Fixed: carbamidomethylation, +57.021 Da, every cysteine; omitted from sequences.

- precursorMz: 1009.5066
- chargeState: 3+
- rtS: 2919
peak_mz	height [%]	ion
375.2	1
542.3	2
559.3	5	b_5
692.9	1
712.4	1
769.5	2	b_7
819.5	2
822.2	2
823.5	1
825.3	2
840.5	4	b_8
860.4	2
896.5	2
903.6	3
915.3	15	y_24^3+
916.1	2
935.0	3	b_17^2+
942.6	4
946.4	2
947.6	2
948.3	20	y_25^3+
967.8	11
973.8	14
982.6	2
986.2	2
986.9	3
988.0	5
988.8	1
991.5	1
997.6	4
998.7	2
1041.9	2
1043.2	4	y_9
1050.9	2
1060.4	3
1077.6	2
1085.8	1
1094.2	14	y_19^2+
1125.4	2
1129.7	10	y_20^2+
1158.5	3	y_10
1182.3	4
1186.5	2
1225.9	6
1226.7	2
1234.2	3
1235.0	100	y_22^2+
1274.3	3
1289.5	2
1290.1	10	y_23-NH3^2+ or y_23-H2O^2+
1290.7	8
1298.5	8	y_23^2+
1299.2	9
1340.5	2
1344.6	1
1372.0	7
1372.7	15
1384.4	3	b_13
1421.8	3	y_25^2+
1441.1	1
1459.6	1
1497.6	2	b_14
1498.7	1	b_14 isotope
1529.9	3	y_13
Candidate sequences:
* ALVM[+15.9949]QPLASQEAEIANWDFALEEVAHK (almost certain)
Modified residues: oxidation on M4
Calculated monoisotopic mass: 3025.4855 Da
Cleavages seen: 10 of 26
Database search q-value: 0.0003
Source protein: Pyruvate:ferredoxin oxidoreductase (nifJ_3, A0A136WEC6)
Position in protein: 763-789
Neutral mass: 3025.498 Da

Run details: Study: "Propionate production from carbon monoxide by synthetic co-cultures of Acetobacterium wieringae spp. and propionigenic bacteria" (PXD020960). The study covers Acetobacterium wieringae and Anaerotignum neopropionicum DSM 3847. Cell pellets lysed in SDS buffer with sonication; 60 µg protein run shortly on SDS-PAGE, lane cut into four slices, reduced, alkylated, in-gel trypsin digested, C18 cleanup; nanoLC C18 reversed phase, LTQ-Orbitrap XL positive mode, data-dependent CID MS/MS, label-free quantitation. Experimental condition: strain: Acetobacterium wieringae strain JM + Anaerotignum neopropionicum DSM 3847; material: cell pellet; treatment: carbon monoxide with 20 mM acetate; medium: basal medium with 1 mM formate, 0.1 g/L yeast extract, 20 mM acetate, CO/N2/CO2 (50:30:20) headspace; time: day 4; extract: SDS lysate, in-gel trypsin digest; fraction: gel slice 1. Protein digestion was performed with trypsin. Precursor fragmentation: CID. Fragment tolerance: 0.5 m/z.